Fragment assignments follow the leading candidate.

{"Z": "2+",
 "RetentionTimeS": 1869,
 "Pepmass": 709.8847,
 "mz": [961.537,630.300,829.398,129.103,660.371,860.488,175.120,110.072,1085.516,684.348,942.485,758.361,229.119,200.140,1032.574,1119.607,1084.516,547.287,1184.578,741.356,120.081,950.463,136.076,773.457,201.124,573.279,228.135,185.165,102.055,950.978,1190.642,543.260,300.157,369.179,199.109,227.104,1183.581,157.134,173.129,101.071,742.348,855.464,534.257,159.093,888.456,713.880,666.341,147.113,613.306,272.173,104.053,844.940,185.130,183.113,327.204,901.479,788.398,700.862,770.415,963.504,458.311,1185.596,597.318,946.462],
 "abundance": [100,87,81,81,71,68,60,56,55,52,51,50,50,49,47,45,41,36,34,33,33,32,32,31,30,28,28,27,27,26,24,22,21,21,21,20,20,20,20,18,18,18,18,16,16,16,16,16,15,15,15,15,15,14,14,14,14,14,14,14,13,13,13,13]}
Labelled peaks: y1 +R 175.120 | y5 547.287 | y6 +L 660.371 | y7 +I 773.457 | y8 +S 860.488 | y9 +T 961.537 | y10 +A 1032.574 | y11 +S 1119.607 | y12 +A 1190.642 | b2 +LD 229.119 | b3 +A 300.157 | b4-H2O 369.179 | a2 201.124 | Imm-E 102.055
Candidate: LDASATSILTEAAR - 0.99
Chemical formula: C59H103N17O23; Error: +9.6 ppm; Bonds covered: 9 of 13; Protein match: OmpA family protein (DVU_1422, Q72C62); Measured neutral mass: 1417.755 Da; Order taken from the database: L1-D2, T10-A13
Probable co-eluting peptide: GGLHTFAPSSEVIAQGPWDR/3 at m/z 709.02, with b3 228.135 | y4 573.279 | y5 630.300 | b7 684.348 | y6 758.361 | y7 829.398 | y8 942.485 | b11 1084.516 | b12 1183.581

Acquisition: The study covers Nitratidesulfovibrio vulgaris str. Hildenborough and Methanococcus maripaludis S2. Proteins were cut into peptides with trypsin. Acquisition: HCD on Orbitrap Exploris 480.